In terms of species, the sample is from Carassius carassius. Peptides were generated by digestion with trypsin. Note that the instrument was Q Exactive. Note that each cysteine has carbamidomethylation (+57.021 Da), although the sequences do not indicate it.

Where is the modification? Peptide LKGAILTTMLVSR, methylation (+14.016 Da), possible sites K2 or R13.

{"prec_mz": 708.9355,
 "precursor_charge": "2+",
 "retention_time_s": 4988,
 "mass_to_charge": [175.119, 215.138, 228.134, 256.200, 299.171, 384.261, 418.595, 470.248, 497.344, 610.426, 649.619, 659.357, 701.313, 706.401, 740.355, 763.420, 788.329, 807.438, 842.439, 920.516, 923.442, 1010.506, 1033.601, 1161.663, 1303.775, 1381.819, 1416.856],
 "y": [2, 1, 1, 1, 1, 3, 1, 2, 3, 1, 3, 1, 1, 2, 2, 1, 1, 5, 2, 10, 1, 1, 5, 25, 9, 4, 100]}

The ions y7 at 807.438, y8 at 920.516 and y11 at 1161.663 fit K2 and not R13. The modification is placed on K2, which gives LK[+14.0157]GAILTTMLVSR.

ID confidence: 90%
Annotated peaks: 175.119 [y1]; 807.438 [y7]; 920.516 [y8]; 1033.601 [y9]; 1161.663 [y11]; 1303.775 [y12]; 256.200 [b2]; 384.261 [b4]; 497.344 [b5]; 610.426 [b6]; 1416.856 [prec]